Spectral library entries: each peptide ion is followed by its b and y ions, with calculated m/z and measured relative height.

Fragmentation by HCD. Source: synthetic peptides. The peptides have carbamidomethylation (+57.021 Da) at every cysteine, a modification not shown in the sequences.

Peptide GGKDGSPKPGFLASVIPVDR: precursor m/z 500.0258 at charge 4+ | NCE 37
mz[175.12] = 208 y1
mz[243.15] = 20 b3
mz[243.64] = 219 y4++
mz[290.15] = 49 y2
mz[300.18] = 16 y5++
mz[358.17] = 57 b4
mz[389.21] = 107 y3
mz[441.23] = 10 b10++
mz[486.27] = 1000 y4
mz[499.29] = 9 y14+++
mz[502.23] = 107 b6
mz[514.76] = 84 b11++
mz[528.30] = 9 y15+++
mz[571.30] = 65 b12++
mz[599.35] = 104 y5
mz[606.82] = 51 b13++
mz[650.34] = 49 b14++
mz[698.42] = 13 y6
mz[699.87] = 10 b15++
mz[727.37] = 32 b8
mz[785.45] = 31 y7
mz[856.49] = 11 y8
mz[1028.52] = 8 b11
mz[1299.67] = 14 b14

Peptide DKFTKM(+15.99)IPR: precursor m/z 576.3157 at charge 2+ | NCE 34
mz[175.12] = 390 y1
mz[244.13] = 613 b2
mz[272.17] = 512 y2
mz[330.70] = 86 y5++
mz[381.22] = 144 y6++
mz[385.26] = 216 y3
mz[391.20] = 516 b3
mz[454.75] = 618 y7++
mz[492.25] = 155 b4
mz[518.80] = 725 y8++
mz[532.29] = 442 y4
mz[620.34] = 63 b5
mz[660.39] = 390 y5
mz[761.43] = 1000 y6
mz[767.38] = 36 b6
mz[908.50] = 862 y7

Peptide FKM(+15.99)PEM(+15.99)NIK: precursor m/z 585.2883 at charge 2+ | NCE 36
mz[147.11] = 198 y1
mz[260.20] = 66 y2
mz[276.17] = 909 b2
mz[374.19] = 51 y6++
mz[374.24] = 108 y3
mz[423.21] = 221 b3
mz[447.71] = 31 y7++
mz[455.69] = 21 b7++
mz[511.75] = 85 y8++
mz[521.28] = 245 y4
mz[650.32] = 78 y5
mz[747.37] = 1000 y6
mz[894.41] = 270 y7
mz[910.38] = 25 b7

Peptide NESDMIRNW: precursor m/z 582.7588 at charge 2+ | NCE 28
mz[205.10] = 246 y1
mz[244.09] = 406 b2
mz[319.14] = 49 y2
mz[331.12] = 60 b3
mz[446.15] = 50 b4
mz[475.24] = 329 y3
mz[577.19] = 32 b5
mz[588.33] = 229 y4
mz[719.37] = 257 y5
mz[834.39] = 300 y6
mz[846.38] = 54 b7
mz[921.42] = 1000 y7
mz[1050.47] = 33 y8

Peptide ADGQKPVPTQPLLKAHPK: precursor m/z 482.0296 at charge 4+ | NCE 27
mz[147.11] = 21 y1
mz[187.07] = 157 b2
mz[191.12] = 3 y3++
mz[244.09] = 6 b3
mz[244.17] = 122 y2
mz[299.15] = 20 b6++
mz[347.22] = 6 y6++
mz[348.69] = 22 b7++
mz[372.15] = 26 b4
mz[381.22] = 10 y3
mz[397.21] = 6 b8++
mz[410.58] = 257 y11+++
mz[447.74] = 4 b9++
mz[452.26] = 17 y4
mz[452.29] = 121 y8++
mz[475.96] = 5 y13+++
mz[500.25] = 36 b5
mz[511.77] = 7 b10++
mz[516.32] = 30 y9++
mz[518.66] = 42 y14+++
mz[566.85] = 108 y10++
mz[580.35] = 385 y16+++
mz[580.36] = 385 y5
mz[597.30] = 52 b6
mz[615.37] = 1000 y11++
mz[618.69] = 381 y17+++
mz[664.91] = 23 y12++
mz[693.44] = 45 y6
mz[696.37] = 101 b7
mz[713.43] = 214 y13++
mz[777.48] = 27 y14++
mz[806.52] = 9 y7
mz[903.58] = 196 y8
mz[1031.64] = 7 y9
mz[1132.68] = 6 y10
mz[1229.74] = 10 y11

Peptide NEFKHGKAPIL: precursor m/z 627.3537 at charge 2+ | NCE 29
mz[244.09] = 347 b2
mz[245.19] = 82 y2
mz[342.24] = 483 y3
mz[391.16] = 214 b3
mz[413.28] = 168 y4
mz[456.74] = 109 b8++
mz[505.26] = 249 b9++
mz[505.81] = 253 y9++
mz[561.81] = 1000 b10++
mz[598.39] = 220 y6
mz[735.45] = 473 y7
mz[841.43] = 170 b7
mz[863.55] = 175 y8
mz[912.47] = 468 b8
mz[1010.61] = 148 y9

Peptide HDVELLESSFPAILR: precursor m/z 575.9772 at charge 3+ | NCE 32
mz[175.12] = 50 y1
mz[241.11] = 2 b4++
mz[253.09] = 48 b2
mz[285.19] = 288 y5++
mz[288.20] = 26 y2
mz[297.65] = 11 b5++
mz[352.16] = 41 b3
mz[354.19] = 59 b6++
mz[358.73] = 37 y6++
mz[401.29] = 45 y3
mz[418.71] = 55 b7++
mz[462.23] = 6 b8++
mz[472.32] = 102 y4
mz[481.20] = 141 b4
mz[569.38] = 1000 y5
mz[594.29] = 507 b5
mz[707.37] = 323 b6
mz[716.45] = 145 y6
mz[803.48] = 112 y7
mz[836.41] = 104 b7
mz[890.51] = 164 y8
mz[923.45] = 19 b8
mz[1010.48] = 24 b9
mz[1019.55] = 68 y9
mz[1132.64] = 3 y10
mz[1157.55] = 8 b10